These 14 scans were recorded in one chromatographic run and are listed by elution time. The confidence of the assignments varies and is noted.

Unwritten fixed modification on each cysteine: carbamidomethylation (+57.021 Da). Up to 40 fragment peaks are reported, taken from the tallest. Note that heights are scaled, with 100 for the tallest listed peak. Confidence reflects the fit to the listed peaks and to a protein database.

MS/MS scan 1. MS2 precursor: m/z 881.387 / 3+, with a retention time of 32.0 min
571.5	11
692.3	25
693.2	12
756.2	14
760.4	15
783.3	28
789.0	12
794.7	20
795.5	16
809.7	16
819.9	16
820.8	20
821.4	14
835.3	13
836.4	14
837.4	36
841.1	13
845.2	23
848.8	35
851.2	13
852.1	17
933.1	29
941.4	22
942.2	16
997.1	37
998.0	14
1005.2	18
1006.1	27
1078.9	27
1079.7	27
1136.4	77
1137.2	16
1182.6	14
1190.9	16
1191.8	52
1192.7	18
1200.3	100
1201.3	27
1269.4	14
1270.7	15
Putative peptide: NQQN[Deamidated]FQQNQQNQTSQYREN[Deamidated]SR
Posterior probability: 0.20
Alternatives: NQQNFQQN[Deamidated]QQNQTSQYREN[Deamidated]SR (prob. 0.10); NQQNFQQNQ[Deamidated]QNQTSQYREN[Deamidated]SR (prob. 0.10); N[Deamidated]QQNFQQNQQNQTSQYREN[Deamidated]SR (prob. 0.10)
The site of the modification is ambiguous.
Annotated peaks (best match):
571.5	y9++
692.3	y11++
756.2	y12++
820.8	y13++
836.4	b14-H2O++
845.2	b14++
941.4	y15++
1078.9	y17++
1136.4	y18++
1190.9	b19++
1200.3	y19++

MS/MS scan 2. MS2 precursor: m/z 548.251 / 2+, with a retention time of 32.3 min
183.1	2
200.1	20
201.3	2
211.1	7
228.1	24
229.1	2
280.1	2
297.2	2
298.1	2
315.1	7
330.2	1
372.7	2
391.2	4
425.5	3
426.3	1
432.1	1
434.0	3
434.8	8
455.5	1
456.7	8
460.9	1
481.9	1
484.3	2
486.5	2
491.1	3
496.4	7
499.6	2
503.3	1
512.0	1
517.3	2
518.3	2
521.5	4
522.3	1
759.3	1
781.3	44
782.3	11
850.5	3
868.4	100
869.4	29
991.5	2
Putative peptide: NISPYSN[Deamidated]GDK
Posterior probability: 0.95
Calculated mass: 1094.4880 Da
Matched intensity: 81%
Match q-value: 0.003
Order taken from the database: N1-I2, P4-S6, N7-K10
Annotated peaks:
200.1	a2
211.1	b2-NH3
228.1	b2
297.2	b3-H2O
315.1	b3
391.2	y7++
434.0	y4
434.8	y8++
781.3	y7
782.3	y7 13C
850.5	y8-H2O
868.4	y8
869.4	y8 13C

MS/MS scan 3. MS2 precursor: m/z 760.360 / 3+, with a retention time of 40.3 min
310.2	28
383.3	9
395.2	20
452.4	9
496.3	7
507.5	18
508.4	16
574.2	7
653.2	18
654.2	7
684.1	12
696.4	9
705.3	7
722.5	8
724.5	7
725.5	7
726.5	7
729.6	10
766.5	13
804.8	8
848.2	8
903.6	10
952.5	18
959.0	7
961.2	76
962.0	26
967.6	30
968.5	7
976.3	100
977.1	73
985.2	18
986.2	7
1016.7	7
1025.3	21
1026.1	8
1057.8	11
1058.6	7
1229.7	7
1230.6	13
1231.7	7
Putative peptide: QTKPEVQYASDQ[Deamidated]HINNDYK
Posterior probability: 0.40
Alternatives: QTKPEVQ[Deamidated]YASDQHINNDYK (prob. 0.15); Q[Deamidated]TKPEVQYASDQHINNDYK (prob. 0.10); QTKPEVQYASDQHINN[Deamidated]DYK (prob. 0.10)
The site of the modification is ambiguous.
Annotated peaks (best match):
310.2	y2
383.3	y9+++
452.4	y7++
574.2	y9++
653.2	y5 or y11++
684.1	y17+++
766.5	y6
903.6	y7
952.5	y16-H2O++
961.2	y16++
976.3	b17-H2O++
1016.7	y17-H2O++
1025.3	y17++
1229.7	b11-H2O
1230.6	b11-NH3
1231.7	b11-NH3 13C

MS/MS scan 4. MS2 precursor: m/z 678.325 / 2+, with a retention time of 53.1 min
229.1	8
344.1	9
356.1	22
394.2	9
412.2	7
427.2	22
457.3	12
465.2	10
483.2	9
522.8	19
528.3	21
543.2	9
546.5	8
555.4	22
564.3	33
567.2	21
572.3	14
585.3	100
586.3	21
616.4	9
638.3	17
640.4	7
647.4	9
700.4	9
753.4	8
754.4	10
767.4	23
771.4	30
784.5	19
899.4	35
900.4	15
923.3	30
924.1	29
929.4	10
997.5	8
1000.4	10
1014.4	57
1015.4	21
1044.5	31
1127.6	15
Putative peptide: LDIDDQAGTASIH
Posterior probability: 0.99
Calculated mass: 1354.6365 Da
Matched intensity: 72%
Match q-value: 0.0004
Peptide ends: one end was not made by the enzyme
Order taken from the database: L1-D2, S11-H13
Annotated peaks:
229.1	b2
356.1	y3
427.2	y4
457.3	b4
528.3	y5
564.3	y11++
567.2	y6-H2O
572.3	b5
585.3	y6
586.3	y6 13C
638.3	y7-H2O
700.4	b6
753.4	b7-H2O
754.4	b7-NH3
767.4	y8-NH3
771.4	b7
784.5	y8
899.4	y9
900.4	y9 13C
929.4	b9
997.5	y10-NH3
1000.4	b10
1014.4	y10
1015.4	y10 13C
1127.6	y11

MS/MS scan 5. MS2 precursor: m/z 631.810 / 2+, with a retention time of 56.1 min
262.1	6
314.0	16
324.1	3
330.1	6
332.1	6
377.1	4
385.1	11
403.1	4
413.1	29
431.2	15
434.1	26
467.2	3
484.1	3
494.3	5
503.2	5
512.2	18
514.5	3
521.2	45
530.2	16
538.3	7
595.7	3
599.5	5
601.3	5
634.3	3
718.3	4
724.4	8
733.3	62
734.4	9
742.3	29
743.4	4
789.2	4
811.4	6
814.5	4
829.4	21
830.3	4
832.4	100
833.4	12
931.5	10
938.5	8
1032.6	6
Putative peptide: N[Deamidated]DTVVVLSGDDK
Posterior probability: 0.99
Calculated mass: 1261.6038 Da
Matched intensity: 88%
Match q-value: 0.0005
Order taken from the database: N1-D2, D11-K12
Annotated peaks:
262.1	y2
314.0	b3-H2O
332.1	b3
377.1	y3
403.1	a4
413.1	b4-H2O
431.2	b4
434.1	y4
503.2	y5-H2O
512.2	b5-H2O
521.2	y5
530.2	b5
601.3	a6
634.3	y6
724.4	b7-H2O
733.3	y7
734.4	y7 13C
742.3	b7
743.4	b7 13C
811.4	b8-H2O
814.5	y8-H2O
829.4	b8
830.3	b8 13C
832.4	y8
833.4	y8 13C
931.5	y9
1032.6	y10

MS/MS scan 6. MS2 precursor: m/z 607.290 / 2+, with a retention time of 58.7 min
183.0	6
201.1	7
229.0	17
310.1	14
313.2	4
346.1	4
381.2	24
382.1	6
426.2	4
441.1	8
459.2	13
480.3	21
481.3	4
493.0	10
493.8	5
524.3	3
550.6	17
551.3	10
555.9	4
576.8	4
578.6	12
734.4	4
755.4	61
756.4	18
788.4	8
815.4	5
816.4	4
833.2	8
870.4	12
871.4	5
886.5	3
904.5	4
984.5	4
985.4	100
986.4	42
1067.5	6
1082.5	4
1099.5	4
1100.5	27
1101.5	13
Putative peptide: LDN[Deamidated]DFQVAYK
Posterior probability: 0.95
Calculated mass: 1212.5663 Da
Matched intensity: 85%
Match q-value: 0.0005
Order taken from the database: F5-Q6
Annotated peaks:
201.1	a2
229.0	b2
310.1	y2
381.2	y3
382.1	y3 13C
441.1	b4-H2O
459.2	b4
480.3	y4
481.3	y4 13C
493.0	y8++
550.6	y9++
734.4	b6
755.4	y6
756.4	y6 13C
815.4	b7-H2O
833.2	b7
870.4	y7
871.4	y7 13C
904.5	b8
985.4	y8
986.4	y8 13C
1067.5	b9
1082.5	y9-H2O
1100.5	y9
1101.5	y9 13C

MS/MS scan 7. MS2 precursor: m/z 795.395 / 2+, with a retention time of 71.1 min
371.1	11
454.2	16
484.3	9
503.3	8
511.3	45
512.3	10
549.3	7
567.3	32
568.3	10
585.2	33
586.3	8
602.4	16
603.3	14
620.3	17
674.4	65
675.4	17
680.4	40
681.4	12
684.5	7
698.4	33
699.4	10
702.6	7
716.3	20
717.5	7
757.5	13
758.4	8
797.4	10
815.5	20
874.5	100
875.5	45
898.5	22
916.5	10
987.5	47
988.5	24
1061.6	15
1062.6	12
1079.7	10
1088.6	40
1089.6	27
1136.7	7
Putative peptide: EGSDLTLVTYGAQVH
Posterior probability: 0.99
Calculated mass: 1588.7733 Da
Matched intensity: 81%
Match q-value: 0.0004
Peptide ends: one end was not made by the enzyme
Order taken from the database: E1-G2, S3-L5, A12-H15
Annotated peaks:
371.1	b4-H2O
454.2	y4
484.3	b5-H2O
511.3	y5
512.3	y5 13C
585.2	b6-H2O
603.3	b6
674.4	y6
675.4	y6 13C
698.4	b7-H2O
699.4	b7-H2O 13C
702.6	y13++
716.3	b7
717.5	b7 13C
757.5	y7-H2O
797.4	b8-H2O
815.5	b8
874.5	y8
875.5	y8 13C
898.5	b9-H2O
916.5	b9
987.5	y9
988.5	y9 13C
1061.6	b10-H2O
1062.6	b10-H2O 13C
1079.7	b10
1088.6	y10
1089.6	y10 13C
1136.7	b11

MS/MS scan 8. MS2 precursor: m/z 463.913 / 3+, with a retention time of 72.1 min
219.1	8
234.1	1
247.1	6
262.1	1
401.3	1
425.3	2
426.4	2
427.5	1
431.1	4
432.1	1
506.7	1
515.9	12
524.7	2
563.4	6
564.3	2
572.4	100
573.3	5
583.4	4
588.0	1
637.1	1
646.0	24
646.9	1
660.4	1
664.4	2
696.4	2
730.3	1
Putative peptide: VFINDAFGTLHR
Posterior probability: 0.99
Calculated mass: 1388.7201 Da
Matched intensity: 85%
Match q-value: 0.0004
Peptide ends: one end was not made by the enzyme
Order taken from the database: N4-A6, G8-R12
Annotated peaks:
219.1	a2
247.1	b2
431.1	y11+++
515.9	y9++
563.4	y10-H2O++
572.4	y10++
583.4	y5
646.0	y11++
660.4	b6

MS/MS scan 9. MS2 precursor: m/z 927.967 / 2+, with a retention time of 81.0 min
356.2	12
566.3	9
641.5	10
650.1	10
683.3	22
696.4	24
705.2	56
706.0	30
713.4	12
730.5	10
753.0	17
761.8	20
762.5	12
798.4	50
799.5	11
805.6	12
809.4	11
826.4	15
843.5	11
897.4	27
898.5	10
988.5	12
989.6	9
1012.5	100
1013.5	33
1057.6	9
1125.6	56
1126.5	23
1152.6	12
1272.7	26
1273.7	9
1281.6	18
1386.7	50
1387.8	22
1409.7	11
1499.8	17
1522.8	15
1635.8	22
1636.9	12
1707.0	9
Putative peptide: LNQINFIDVDSYGQTK
Posterior probability: 0.99
Calculated mass: 1853.9159 Da
Matched intensity: 64%
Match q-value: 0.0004
Peptide ends: one end was not made by the enzyme
Order taken from the database: L1-Q3, S11-K16
Annotated peaks:
356.2	b3
566.3	b5-NH3
683.3	y6
713.4	b6-NH3
730.5	b6
798.4	y7
799.5	y7 13C
805.6	y14-H2O++
826.4	b7-NH3
843.5	b7
897.4	y8
898.5	y8 13C
1012.5	y9
1013.5	y9 13C
1057.6	b9
1125.6	y10
1126.5	y10 13C
1272.7	y11
1273.7	y11 13C
1386.7	y12
1387.8	y12 13C
1499.8	y13

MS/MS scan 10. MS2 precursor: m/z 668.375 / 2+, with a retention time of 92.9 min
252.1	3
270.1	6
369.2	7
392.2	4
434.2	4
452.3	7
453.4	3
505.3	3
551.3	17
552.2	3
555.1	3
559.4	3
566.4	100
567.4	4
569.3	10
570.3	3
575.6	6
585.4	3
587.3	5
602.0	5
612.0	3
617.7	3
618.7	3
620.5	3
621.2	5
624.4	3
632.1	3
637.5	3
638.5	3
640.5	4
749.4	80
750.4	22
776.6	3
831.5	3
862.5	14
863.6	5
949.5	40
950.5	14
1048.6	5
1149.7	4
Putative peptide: VSTVSLPFLGMGK
Posterior probability: 0.90
Calculated mass: 1334.7268 Da
Matched intensity: 79%
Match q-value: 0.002
Peptide ends: one end was not made by the enzyme
Order taken from the database: V1-S2, P7-F8, G10-K13
Annotated peaks:
270.1	b3-H2O
369.2	b4-H2O
392.2	y4
505.3	y5
559.4	a6
566.4	y11-H2O++
569.3	b6-H2O
570.3	b6-H2O 13C
575.6	y11++
587.3	b6
749.4	y7
750.4	y7 13C
831.5	b8
862.5	y8
863.6	y8 13C
949.5	y9
950.5	y9 13C
1048.6	y10
1149.7	y11

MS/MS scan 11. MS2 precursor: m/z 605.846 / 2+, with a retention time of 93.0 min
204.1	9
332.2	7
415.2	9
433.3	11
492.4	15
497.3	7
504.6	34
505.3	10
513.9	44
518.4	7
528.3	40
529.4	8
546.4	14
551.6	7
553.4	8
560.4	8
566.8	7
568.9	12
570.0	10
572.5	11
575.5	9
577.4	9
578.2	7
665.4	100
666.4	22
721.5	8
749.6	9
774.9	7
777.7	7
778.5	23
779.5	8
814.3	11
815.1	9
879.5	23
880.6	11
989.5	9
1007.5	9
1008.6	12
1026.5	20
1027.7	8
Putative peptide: ALFTIANYLGK
Posterior probability: 0.99
Calculated mass: 1209.6758 Da
Matched intensity: 67%
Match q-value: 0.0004
Peptide ends: one end was not made by the enzyme
Order taken from the database: A1-L2, A6-L9, G10-K11
Annotated peaks:
204.1	y2
332.2	b3
415.2	b4-H2O
433.3	b4
513.9	y9++
518.4	a5
528.3	b5-H2O
529.4	b5-H2O 13C
546.4	b5
577.4	y5-NH3
665.4	y6
666.4	y6 13C
778.5	y7
779.5	y7 13C
879.5	y8
880.6	y8 13C
989.5	b9-H2O
1007.5	b9
1008.6	y9-H2O
1026.5	y9
1027.7	y9 13C

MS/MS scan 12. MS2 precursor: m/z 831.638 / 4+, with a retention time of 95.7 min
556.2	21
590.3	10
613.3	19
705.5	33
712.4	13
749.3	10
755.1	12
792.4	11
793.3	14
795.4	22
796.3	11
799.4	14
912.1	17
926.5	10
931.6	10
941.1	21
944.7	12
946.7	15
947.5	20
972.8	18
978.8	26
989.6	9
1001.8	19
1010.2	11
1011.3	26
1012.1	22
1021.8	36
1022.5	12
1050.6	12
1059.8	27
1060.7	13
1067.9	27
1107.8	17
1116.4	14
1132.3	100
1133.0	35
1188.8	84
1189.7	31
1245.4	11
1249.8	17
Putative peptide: DNETEALSHQCPCHLVELEILEDSLENK as its M+1 isotope
Posterior probability: 0.75
Alternatives: DN[Deamidated]ETEALSHQCPCHLVELEILEDSLENK (prob. 0.10)
Deamidation and a 13C precursor both add about 1 Da.
Annotated peaks (best match):
590.3	y5
705.5	y6
712.4	b18+++
941.1	b24+++
946.7	b16++
947.5	y8
978.8	b25+++
1021.8	b26+++
1067.9	b18++
1132.3	b19++
1188.8	b20++
1245.4	b21++

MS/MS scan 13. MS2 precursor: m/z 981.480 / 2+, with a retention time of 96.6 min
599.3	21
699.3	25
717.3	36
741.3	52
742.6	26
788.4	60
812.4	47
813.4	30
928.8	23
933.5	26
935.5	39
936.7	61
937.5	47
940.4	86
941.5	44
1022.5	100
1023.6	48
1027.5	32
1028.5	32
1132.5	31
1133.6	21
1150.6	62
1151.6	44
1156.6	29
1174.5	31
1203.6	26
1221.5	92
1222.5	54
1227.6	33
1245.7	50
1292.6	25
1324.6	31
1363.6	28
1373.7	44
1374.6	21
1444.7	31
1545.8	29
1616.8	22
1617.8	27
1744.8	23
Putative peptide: LDQIEAAAQSFAQATAQQA
Posterior probability: 0.99
Calculated mass: 1960.9490 Da
Matched intensity: 81%
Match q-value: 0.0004
Peptide ends: one end was not made by the enzyme
Order taken from the database: L1-E5, Q18-A19
Annotated peaks:
599.3	b5
699.3	y7-H2O
717.3	y7
741.3	b7
788.4	y8
812.4	b8
813.4	b8 13C
935.5	y9
940.4	b9
941.5	b9 13C
1022.5	y10
1023.6	y10 13C
1027.5	b10
1150.6	y11
1151.6	y11 13C
1156.6	b11-H2O
1174.5	b11
1203.6	y12-H2O
1221.5	y12
1222.5	y12 13C
1227.6	b12-H2O
1245.7	b12
1292.6	y13
1363.6	y14
1373.7	b13
1374.6	b13 13C
1444.7	b14
1545.8	b15
1616.8	b16
1617.8	b16 13C
1744.8	b17

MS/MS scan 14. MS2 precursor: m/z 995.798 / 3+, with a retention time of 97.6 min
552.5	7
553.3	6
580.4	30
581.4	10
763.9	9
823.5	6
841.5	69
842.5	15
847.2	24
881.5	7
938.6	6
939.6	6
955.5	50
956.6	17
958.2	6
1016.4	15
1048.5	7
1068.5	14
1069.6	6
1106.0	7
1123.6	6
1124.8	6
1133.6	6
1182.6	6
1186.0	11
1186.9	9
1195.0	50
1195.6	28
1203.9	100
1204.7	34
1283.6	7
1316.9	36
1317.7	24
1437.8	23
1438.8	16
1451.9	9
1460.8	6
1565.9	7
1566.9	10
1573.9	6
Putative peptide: FSDMVPVDLENNVLETNLNPSSDTPTH
Posterior probability: 0.90
Calculated mass: 2984.3709 Da
Matched intensity: 58%
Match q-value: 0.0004
Peptide ends: one end was not made by the enzyme
Order taken from the database: F1-V5, P6-V7, D8-E10, N11-V13, P20-T24, P25-H27
Annotated peaks:
580.4	b5
581.4	b5 13C
823.5	y8-H2O
841.5	y8
842.5	y8 13C
938.6	y9-NH3
955.5	y9
956.6	y9 13C
1016.4	b18++
1068.5	y10
1069.6	y10 13C
1106.0	y20++
1133.6	b10
1182.6	y11
1203.9	y22++
1283.6	y12
1316.9	b24++
1460.8	b13
1573.9	b14

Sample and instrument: Species listed for the study: Mesomycoplasma hyopneumoniae 232 and Mycoplasma feriruminatoris. Sample details: strain: 232; material: cells; medium: Hayflick medium without glucose with 0.5% sodium pyruvate; time: 48 h growth. The protease here was trypsin. Setup: LTQ Orbitrap Velos, CID. Fragment masses are of low resolution, good to about 0.5 m/z.